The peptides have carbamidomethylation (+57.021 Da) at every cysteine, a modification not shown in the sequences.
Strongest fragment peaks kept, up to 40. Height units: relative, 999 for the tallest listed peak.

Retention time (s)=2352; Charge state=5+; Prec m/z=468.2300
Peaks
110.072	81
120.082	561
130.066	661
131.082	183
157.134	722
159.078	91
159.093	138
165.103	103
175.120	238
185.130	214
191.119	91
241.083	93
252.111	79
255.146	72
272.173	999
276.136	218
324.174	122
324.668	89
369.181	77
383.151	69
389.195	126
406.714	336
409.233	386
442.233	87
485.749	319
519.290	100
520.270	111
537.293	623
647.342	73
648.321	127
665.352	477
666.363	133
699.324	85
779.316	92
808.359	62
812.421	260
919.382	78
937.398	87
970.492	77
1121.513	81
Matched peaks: 175.120 (y(1)), 272.173 (y(2)), 409.233 (y(3)), 537.293 (y(4)), 665.352 (y(5)), 812.421 (y(6)), 406.714 (y(6)++), 442.233 (y(7)++), 970.492 (y(8)), 485.749 (y(8)++), 185.130 (b(2)), 255.146 (y(2)-NH3), 520.270 (y(4)-NH3), 648.321 (y(5)-NH3), 324.668 (y(5)-NH3++), 157.134 (a(2)), 131.082 (internal SA-CO), 159.078 (internal SA), 252.111 (internal NH), 276.136 (internal FQ), 383.151 (internal NHM), 110.072 (imm H), 120.082 (imm F), 159.093 (imm W)
Proposed peptide: AIEEGVNHMWTVSAFQQHPR (90%)
Intensity explained: 76%; Bonds covered: 9 of 19; Observed mass: 2336.114 Da

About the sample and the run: Species sampled: Homo sapiens. Digestion enzyme: trypsin. The fragments were produced by HCD.